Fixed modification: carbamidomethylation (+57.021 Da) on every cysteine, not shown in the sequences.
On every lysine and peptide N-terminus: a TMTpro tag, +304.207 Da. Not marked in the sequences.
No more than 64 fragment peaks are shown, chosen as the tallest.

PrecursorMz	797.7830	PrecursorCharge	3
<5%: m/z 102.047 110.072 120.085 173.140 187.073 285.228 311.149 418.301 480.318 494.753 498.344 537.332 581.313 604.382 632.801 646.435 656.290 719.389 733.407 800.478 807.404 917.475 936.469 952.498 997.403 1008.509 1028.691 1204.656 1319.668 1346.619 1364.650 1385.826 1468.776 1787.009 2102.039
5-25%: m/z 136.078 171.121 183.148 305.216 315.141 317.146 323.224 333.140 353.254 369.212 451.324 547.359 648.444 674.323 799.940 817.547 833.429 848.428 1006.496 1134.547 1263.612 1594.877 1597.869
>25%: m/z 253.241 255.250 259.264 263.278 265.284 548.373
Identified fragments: y1 = 451.324, y2 = 548.373, y5 = 817.547, y10 = 1385.826, b1 = 418.301, b4 = 733.407, b5 = 848.428, b7 = 1006.496, b8 = 1134.547, b9 = 1263.612, b10 = 1364.650, b10-H2O = 1346.619, whole tag = 305.216
Ranked matches:
1. LEGEDSAQETPIGLVPK [99%]
Monoisotopic mass: 2390.3190 Da
Mass error: +3.4 ppm
Bond coverage: 10 of 16
Precursor neutral mass: 2390.327 Da
Order not shown by the fragments: E2-E4, S6-A7, P11-I12, G13-V15

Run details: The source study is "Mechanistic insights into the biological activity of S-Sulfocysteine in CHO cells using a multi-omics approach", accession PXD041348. Taxon: Cricetulus griseus. Sample conditions: run type: fraction series; strain: CHO-K1 GS; material: cells; extract: tryptic peptides, high pH reversed-phase fraction; fraction: fraction 2. The proteins underwent trypsin digestion. Analysis was carried out on timsTOF Pro.